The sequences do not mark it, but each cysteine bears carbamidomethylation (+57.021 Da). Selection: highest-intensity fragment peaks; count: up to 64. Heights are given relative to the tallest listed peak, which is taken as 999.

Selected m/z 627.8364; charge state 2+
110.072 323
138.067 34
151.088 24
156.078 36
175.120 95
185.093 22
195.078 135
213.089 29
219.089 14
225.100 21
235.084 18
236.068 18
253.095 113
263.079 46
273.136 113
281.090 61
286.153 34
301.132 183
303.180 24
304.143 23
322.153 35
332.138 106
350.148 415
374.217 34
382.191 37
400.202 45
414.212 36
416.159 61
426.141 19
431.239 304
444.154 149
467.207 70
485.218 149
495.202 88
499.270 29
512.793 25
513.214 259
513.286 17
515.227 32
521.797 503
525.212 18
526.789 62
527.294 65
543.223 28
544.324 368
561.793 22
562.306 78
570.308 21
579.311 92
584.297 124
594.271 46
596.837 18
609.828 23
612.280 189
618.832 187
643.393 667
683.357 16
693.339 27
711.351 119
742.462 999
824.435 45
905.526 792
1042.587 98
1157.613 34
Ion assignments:
175.120: y1 +R
303.180: y2 +Q
374.217: y3 +A
431.239: y4 +G
544.324: y5 +I
643.393: y6 +V
742.462: y7 +V
905.526: y8 +Y
1042.587: y9 +H
521.797: y9 2+
1157.613: y10 +D
579.311: y10 2+
213.089: b2 +PD
350.148: b3 +H
513.214: b4 +Y
612.280: b5 +V
711.351: b6 +V
824.435: b7 +I
286.153: y2-NH3
414.212: y4-NH3
527.294: y5-NH3
513.286: y9-NH3 2+
570.308: y10-H2O 2+
195.078: b2-H2O
332.138: b3-H2O
495.202: b4-H2O
594.271: b5-H2O
693.339: b6-H2O
185.093: a2
322.153: a3
485.218: a4
683.357: a6
618.832: parent-H2O 2+
225.100: int(DH-CO)
253.095: int(DH)
273.136: int(HY-CO)
301.132: int(HY)
400.202: int(HYV)
416.159: int(DHY)
499.270: int(HYVV)
515.227: int(DHYV)
110.072: imm(H)
Proposed sequence: PDHYVVIGAQR 99%
PTMs: none | Chemical formula: C56H87N17O16 | Monoisotopic mass: 1253.6517 Da | Mass error: +5.2 ppm | Intensity explained: 88% | Source protein: Transferrin receptor protein 2 (TFR2, Q9UP52) | Taxon: Homo sapiens | Neutral mass: 1253.658 Da | Residues whose order the peaks leave open: none

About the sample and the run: The sample was sourced from Homo sapiens. The data were collected using HCD fragmentation.